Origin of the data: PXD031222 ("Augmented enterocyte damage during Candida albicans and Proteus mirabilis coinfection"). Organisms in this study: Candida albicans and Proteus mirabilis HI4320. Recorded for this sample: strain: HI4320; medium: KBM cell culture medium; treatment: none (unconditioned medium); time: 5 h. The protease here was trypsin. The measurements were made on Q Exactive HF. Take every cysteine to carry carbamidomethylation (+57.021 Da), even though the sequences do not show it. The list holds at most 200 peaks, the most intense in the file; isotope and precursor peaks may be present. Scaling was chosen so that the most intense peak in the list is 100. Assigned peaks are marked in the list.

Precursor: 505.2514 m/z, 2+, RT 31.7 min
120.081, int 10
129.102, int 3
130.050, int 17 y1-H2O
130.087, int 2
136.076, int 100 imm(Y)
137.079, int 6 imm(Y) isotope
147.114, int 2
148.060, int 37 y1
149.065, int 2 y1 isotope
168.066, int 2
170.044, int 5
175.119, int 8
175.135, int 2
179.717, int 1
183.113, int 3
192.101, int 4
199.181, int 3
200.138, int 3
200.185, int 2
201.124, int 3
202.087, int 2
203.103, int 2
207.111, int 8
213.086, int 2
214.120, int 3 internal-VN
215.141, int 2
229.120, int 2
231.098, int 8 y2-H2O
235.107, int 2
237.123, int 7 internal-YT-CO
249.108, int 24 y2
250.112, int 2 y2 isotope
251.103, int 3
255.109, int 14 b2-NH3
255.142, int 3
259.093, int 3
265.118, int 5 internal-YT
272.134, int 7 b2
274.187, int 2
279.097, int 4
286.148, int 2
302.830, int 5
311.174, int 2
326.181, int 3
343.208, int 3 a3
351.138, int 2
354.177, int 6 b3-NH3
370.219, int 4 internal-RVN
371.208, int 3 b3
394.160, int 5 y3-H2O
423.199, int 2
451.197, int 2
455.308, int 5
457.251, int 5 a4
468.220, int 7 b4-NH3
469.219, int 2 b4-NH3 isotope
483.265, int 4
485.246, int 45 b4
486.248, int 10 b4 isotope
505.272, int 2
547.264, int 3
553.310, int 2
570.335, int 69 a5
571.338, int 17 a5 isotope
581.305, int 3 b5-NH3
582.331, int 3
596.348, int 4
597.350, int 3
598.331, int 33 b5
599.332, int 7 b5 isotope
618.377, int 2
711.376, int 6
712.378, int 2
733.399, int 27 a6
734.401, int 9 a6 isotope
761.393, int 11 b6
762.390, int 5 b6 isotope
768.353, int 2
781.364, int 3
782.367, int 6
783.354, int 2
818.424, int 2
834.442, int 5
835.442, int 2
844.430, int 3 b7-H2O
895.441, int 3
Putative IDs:
#1 DRVNIYTE | high
PTMs: none | Theoretical neutral mass: 1008.4876 Da | Intensity explained: 75% | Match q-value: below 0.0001 | Taxon: Proteus mirabilis | Order not fixed by the main ion series: D1-R2